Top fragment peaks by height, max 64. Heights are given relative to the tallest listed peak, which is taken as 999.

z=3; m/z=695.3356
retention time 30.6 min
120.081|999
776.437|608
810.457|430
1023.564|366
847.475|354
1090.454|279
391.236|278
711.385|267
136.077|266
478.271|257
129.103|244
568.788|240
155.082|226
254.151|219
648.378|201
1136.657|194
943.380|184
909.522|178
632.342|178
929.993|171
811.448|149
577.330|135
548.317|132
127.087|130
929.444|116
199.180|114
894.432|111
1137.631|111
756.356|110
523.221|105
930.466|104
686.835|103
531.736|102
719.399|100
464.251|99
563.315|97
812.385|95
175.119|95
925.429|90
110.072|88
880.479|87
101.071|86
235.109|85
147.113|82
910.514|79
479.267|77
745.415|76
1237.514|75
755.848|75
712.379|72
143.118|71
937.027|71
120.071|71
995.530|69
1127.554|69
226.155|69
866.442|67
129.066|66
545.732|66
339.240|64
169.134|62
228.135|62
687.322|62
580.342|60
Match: GPSYHQASDFFAGAAVSPFK (confidence 99%)
Elemental formula: C97H134N24O28; Precursor error: +2.4 ppm; Bond coverage: 11 of 19; Source protein: Methylenetetrahydrofolate reductase (DEACI_0514, A0A8S0X389); Residues: 153-172; Taxon: Acididesulfobacillus acetoxydans; Residues the ladder does not order: G1-P2, S3-D9, P18-F19
Peak identities:
120.081|999 Imm-F
776.437|608 y(8)
810.457|430 none
1023.564|366 none
847.475|354 y(9)
1090.454|279 b(10)
391.236|278 y(3)
711.385|267 none
136.077|266 Imm-Y
478.271|257 y(4)
129.103|244 y(1)-H2O
568.788|240 none
155.082|226 b(2)
254.151|219 none
648.378|201 y(6)
1136.657|194 none
943.380|184 b(9)
909.522|178 none
632.342|178 none
929.993|171 none
811.448|149 none
577.330|135 y(5)
548.317|132 none
127.087|130 a(2)
929.444|116 none
199.180|114 none
894.432|111 none
1137.631|111 none
756.356|110 none
523.221|105 none
930.466|104 none
686.835|103 none
531.736|102 none
719.399|100 y(7)
464.251|99 none
563.315|97 none
812.385|95 none
175.119|95 none
925.429|90 none
110.072|88 Imm-H
880.479|87 none
101.071|86 Imm-Q
235.109|85 none
147.113|82 y(1)
910.514|79 none
479.267|77 none
745.415|76 none
1237.514|75 b(11)
755.848|75 none
712.379|72 none
143.118|71 none
937.027|71 none
120.071|71 none
995.530|69 none
1127.554|69 none
226.155|69 none
866.442|67 none
129.066|66 internal AG
545.732|66 b(10)++
339.240|64 none
169.134|62 none
228.135|62 none
687.322|62 none
580.342|60 none

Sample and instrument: Organism: Acididesulfobacillus acetoxydans. The sample: strain: DSM 29876; material: cells; medium: anoxic basal medium with glycerol and yeast extract; time: mid-exponential phase; treatment: nitrate as electron acceptor (20 mM nitrate). Protein cleavage by trypsin. Acquired on Orbitrap Exploris 480 with HCD.